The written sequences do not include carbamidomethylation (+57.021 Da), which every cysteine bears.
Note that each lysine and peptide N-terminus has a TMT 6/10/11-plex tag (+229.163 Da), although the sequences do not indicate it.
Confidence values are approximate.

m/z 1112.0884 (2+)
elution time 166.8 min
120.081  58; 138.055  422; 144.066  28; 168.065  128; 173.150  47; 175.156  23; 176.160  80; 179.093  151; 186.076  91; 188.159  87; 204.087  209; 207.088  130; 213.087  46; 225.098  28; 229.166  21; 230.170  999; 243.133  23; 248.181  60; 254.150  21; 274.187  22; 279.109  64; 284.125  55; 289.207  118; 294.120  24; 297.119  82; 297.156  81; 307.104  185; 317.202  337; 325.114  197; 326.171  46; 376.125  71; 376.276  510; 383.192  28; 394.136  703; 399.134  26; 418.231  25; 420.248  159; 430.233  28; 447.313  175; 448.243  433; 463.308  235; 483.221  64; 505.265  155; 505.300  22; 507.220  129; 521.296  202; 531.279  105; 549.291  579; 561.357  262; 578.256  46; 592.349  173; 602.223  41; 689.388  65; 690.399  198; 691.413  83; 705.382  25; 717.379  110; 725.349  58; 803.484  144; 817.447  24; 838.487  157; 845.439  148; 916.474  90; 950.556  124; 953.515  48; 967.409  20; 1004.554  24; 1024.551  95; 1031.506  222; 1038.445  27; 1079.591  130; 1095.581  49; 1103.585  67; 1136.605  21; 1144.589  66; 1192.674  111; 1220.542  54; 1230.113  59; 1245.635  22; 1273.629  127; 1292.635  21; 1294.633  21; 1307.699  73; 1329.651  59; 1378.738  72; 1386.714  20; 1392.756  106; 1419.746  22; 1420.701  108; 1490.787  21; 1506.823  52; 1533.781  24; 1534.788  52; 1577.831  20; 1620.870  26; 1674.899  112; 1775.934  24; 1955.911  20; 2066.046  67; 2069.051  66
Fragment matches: y1 +K 376.276; y2 +A 447.313; y3 +N 561.357; y4 +E 690.399; y5 +L 803.484; y6 +F 950.556; y7 +E 1079.591; y8 +L 1192.674; y9 +D 1307.699; y10 +A 1378.738; y12 +AQ 1577.831; y13 +P 1674.899; y14 +T 1775.934; b1 +S 317.202; b2 +M 448.243; b3 +T 549.291; b5 +PA 717.379; b6 +Q 845.439; b7 +A 916.474; b8 +D 1031.506; b9 +L 1144.589; b10 +E 1273.629; b11 +F 1420.701; b12 +L 1533.781; b2-H2O 430.233; b3-H2O 531.279; a1 289.207; a2 420.248; a3 521.296; a5 689.388; a6 817.447; a10 1245.635; precursor-NH3++ 1103.585; int. LE 243.133; int. PAQ 297.156; int. PAQAD 483.221; F immonium 120.081; whole tag 230.170
Suggested sequence: SMTPAQADLEFLENAK 0.99
PTMs: only the fixed ones; Calculated monoisotopic mass: 2222.1659 Da; Precursor error: -1.6 ppm; Intensity explained: 55%; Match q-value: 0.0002; Neutral mass: 2222.162 Da; Order not fixed by the main ion series: none

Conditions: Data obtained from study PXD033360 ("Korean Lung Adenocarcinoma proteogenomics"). Sampled organism(s): Homo sapiens. Sample details: material: lung tissue; clinical group: never-smoker lung adenocarcinoma without EGFR or ALK alteration; extract: tryptic peptides, high-pH reversed-phase fraction, global proteome; fraction: 10. Peptides were generated by digestion with trypsin. The peptide ions were fragmented by HCD; the mass spectrometer was Q Exactive.